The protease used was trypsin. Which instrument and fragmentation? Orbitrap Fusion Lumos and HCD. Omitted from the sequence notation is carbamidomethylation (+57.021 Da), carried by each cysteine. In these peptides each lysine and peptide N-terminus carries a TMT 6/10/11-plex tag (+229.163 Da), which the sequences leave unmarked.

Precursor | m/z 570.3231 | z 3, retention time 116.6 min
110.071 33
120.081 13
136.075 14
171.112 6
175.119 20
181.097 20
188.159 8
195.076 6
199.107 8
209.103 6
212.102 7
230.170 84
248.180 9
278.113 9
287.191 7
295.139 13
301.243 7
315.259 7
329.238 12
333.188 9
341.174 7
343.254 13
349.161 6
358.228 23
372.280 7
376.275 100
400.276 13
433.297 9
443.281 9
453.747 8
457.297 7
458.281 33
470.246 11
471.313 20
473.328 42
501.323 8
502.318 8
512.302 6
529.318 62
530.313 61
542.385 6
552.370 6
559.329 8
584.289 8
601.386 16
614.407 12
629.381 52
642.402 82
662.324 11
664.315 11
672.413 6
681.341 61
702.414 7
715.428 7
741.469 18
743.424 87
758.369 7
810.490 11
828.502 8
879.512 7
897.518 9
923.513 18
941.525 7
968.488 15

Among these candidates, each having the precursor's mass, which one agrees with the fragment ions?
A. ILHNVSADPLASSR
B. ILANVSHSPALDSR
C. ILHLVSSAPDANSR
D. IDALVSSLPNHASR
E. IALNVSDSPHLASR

Option D, IDALVSSLPNHASR. Looking at matched b and y ions, we get 2 for A, 2 for B, 2 for C, 13 for D and 3 for E.

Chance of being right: 99%
Identified fragments: tag ion = 230.170, b4 = 642.402, b3 = 529.318, y6 = 681.341, b2 = 458.281, immonium H = 110.071, y1 = 175.119, b5 = 741.469, y9 = 968.488, b1 = 343.254, a4 = 614.407, y6-NH3 = 664.315, b6-H2O = 810.490, y4 = 470.246, b7-H2O = 897.518, y3 = 333.188, b6 = 828.502, y5 = 584.289, a3 = 501.323, a1 = 315.259, y6²⁺ = 341.174, int(PNH) = 349.161